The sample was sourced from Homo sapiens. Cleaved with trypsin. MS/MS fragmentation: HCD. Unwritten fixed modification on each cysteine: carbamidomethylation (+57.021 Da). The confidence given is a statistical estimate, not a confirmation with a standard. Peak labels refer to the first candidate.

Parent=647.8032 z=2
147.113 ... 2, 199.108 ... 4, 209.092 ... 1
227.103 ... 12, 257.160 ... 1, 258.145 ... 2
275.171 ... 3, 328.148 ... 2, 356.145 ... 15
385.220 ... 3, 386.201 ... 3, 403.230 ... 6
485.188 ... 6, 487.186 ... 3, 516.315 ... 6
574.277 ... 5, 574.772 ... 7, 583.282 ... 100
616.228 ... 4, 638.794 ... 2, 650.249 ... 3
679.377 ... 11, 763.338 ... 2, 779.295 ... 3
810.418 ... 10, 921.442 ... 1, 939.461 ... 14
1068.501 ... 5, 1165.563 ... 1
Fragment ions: y1 +K at 147.113, y2 +Q at 275.171, y3 +Q at 403.230, y4 +I at 516.315, y5 +Y at 679.377, y6 +M at 810.418, y7 +E at 939.461, y8 +E at 1068.501, y9 +P at 1165.563, y9(2+) at 583.282, b2 +[+42.0106]-SP at 227.103, b3 +E at 356.145, b4 +E at 485.188, b5 +M at 616.228, b6 +Y at 779.295, y2-H2O at 257.160, y2-NH3 at 258.145, y3-H2O at 385.220, y3-NH3 at 386.201, y7-H2O at 921.442, y9-H2O(2+) at 574.277, y9-NH3(2+) at 574.772, b2-H2O at 209.092, a2 at 199.108, a3 at 328.148, p-H2O(2+) at 638.794, int PEEM at 487.186, int PEEMY at 650.249, int PEEMYI at 763.338
Likeliest peptide: [+42.0106]-SPEEMYIQQK, secure
PTMs: acetylation on the N-terminus; Calculated mass: 1293.5911 Da; Precursor error: +0.6 ppm; Backbone bonds with an ion: 9 of 9; Residues the ladder does not order: none